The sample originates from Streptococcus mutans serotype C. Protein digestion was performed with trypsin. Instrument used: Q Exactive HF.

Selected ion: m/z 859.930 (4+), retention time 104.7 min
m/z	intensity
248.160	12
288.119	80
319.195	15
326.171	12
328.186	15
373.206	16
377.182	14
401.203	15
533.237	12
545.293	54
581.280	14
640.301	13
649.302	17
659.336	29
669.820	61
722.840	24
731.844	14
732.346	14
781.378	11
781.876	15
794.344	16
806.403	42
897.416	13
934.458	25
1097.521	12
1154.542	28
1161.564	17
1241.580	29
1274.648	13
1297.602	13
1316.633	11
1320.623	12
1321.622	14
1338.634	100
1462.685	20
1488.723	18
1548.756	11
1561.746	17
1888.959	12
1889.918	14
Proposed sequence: TADLPAGRDETTSFVLVDPLPSGYQFNPEATK, probability 90%
Modified residues: none; Matched intensity: 83%; Bond coverage: 15 of 31; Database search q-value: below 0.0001
Labelled peaks:
* 248.160 = y(2)
* 288.119 = b(3)
* 319.195 = y(3)
* 326.171 = internal DLP
* 328.186 = internal LVD
* 373.206 = a(4)
* 401.203 = b(4)
* 533.237 = internal PSGYQ
* 545.293 = y(5)
* 649.302 = b(13)-H2O^2
* 659.336 = y(6)
* 669.820 = y(12)^2
* 722.840 = b(14)-H2O^2
* 731.844 = b(14)^2
* 732.346 = b(14)^2 M+1
* 781.378 = b(15)^2
* 781.876 = b(15)^2 M+1
* 806.403 = y(7)
* 934.458 = y(8)
* 1097.521 = y(9)
* 1154.542 = y(10)
* 1241.580 = y(11)
* 1297.602 = b(13)-H2O
* 1320.623 = y(12)-H2O
* 1321.622 = y(12)-H2O M+1
* 1338.634 = y(12)
* 1462.685 = b(14)
* 1548.756 = y(14)
* 1561.746 = b(15)